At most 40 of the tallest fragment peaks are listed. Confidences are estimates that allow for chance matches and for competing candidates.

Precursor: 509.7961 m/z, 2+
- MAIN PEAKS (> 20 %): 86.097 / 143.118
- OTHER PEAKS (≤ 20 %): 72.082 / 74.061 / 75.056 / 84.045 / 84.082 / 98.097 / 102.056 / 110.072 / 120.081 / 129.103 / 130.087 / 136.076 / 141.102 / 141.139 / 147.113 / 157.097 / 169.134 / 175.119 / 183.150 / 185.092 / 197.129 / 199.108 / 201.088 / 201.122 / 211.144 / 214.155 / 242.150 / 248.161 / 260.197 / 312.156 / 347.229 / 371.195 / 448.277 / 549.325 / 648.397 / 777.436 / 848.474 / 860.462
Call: [+57.0215]-IAEVTTSLK
Confidence in the match: 0.90
Modified residues: carbamidomethylation on the N-terminus
Elemental formula: C44H79N11O16
Calculated monoisotopic mass: 1017.5706 Da
Error: +6.9 ppm
Bond coverage: 8 of 8
Precursor neutral mass: 1017.578 Da
Stretches of unproven order: none
Matched peaks: 147.113 y1+ | 260.197 y2+ | 347.229 y3+ | 448.277 y4+ | 549.325 y5+ | 648.397 y6+ | 777.436 y7+ | 848.474 y8+ | 242.150 b2+ | 371.195 b3+ | 129.103 y1-H2O+ | 130.087 y1-NH3+ | 143.118 a1+ | 214.155 a2+ | 201.088 int. AE | 201.122 int. VT | 72.082 imm(V) | 74.061 imm(T) | 84.045 imm(E-H2O) | 84.082 imm(K-NH3) | 86.097 imm(L/I) | 102.056 imm(E)

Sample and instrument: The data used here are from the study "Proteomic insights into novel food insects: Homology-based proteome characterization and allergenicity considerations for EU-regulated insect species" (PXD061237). Six edible insect species were profiled by nanoflow LC-MS/MS to build homology-based protein databases and detect allergens. The design compares species rather than treatments. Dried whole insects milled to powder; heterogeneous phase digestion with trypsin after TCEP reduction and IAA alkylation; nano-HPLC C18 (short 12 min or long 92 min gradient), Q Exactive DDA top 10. The sample: material: dried whole insect powder. The peptides result from digestion with trypsin. The instrument in this experiment was Q Exactive HF.